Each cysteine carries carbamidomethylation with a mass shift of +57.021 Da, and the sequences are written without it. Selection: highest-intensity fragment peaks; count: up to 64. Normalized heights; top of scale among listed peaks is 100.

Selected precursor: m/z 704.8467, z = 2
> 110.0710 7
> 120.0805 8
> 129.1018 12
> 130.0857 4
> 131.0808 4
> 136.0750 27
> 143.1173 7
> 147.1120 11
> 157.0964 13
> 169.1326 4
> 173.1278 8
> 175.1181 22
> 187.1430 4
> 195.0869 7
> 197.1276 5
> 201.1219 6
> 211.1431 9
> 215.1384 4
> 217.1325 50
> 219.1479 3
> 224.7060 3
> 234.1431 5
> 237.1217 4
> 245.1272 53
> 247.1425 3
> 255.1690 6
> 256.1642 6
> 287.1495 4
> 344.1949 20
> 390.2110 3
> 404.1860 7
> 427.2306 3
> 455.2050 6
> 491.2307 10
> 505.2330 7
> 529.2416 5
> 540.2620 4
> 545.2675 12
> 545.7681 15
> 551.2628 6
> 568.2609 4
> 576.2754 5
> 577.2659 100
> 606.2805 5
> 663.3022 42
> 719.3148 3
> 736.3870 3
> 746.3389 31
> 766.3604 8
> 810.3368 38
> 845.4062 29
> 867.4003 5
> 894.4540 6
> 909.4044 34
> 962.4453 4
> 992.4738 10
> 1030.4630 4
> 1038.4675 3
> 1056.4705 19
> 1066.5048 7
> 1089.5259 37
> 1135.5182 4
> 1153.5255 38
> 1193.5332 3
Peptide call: VGVPFVM(+15.99)GTTGGDR
Reliability: 99%
Molecular formula: C60H97N17O20S | Theoretical neutral mass: 1407.6816 Da | Mass error: -2.0 ppm | Backbone bonds with an ion: 10 of 13 | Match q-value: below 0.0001 | Precursor neutral mass: 1407.679 Da | Order taken from the database: V1-G2, G11-D13
Marked peaks: 120.0805: F immonium, 129.1018: a2, 157.0964: b2, 169.1326: VP-CO internal, 175.1181: y1, 197.1276: VP internal, 217.1325: PF-CO internal, 219.1479: FV-CO internal, 245.1272: PF internal, 247.1425: FV internal, 256.1642: b3, 344.1949: VPF internal, 404.1860: y4, 455.2050: y9++, 491.2307: PFVM(+15.99) internal, 505.2330: y5, 545.2675: y11-CH4SO++, 545.7681: y11-CH4SO++ 13C, 568.2609: y11-H2O++, 577.2659: y11++, 606.2805: y6, 663.3022: y7, 746.3389: y8-CH4SO, 810.3368: y8, 845.4062: y9-CH4SO, 909.4044: y9, 992.4738: y10-CH4SO, 1038.4675: y10-H2O, 1056.4705: y10, 1089.5259: y11-CH4SO, 1135.5182: y11-H2O, 1153.5255: y11

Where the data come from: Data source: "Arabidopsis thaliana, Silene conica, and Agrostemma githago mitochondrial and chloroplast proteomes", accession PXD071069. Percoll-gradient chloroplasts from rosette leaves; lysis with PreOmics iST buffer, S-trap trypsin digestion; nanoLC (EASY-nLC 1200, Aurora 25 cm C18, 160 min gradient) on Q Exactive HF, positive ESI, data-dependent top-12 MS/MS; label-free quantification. Sample conditions: organism: Arabidopsis thaliana; strain: Col-0; material: purified chloroplasts from rosette leaves; time: about 9 weeks after sowing; medium: potting mix, short day (10 h light); extract: PreOmics iST lysis, S-trap tryptic digest. Digestion: trypsin. The mass spectrometer used was Q Exactive HF, with HCD as the fragmentation method.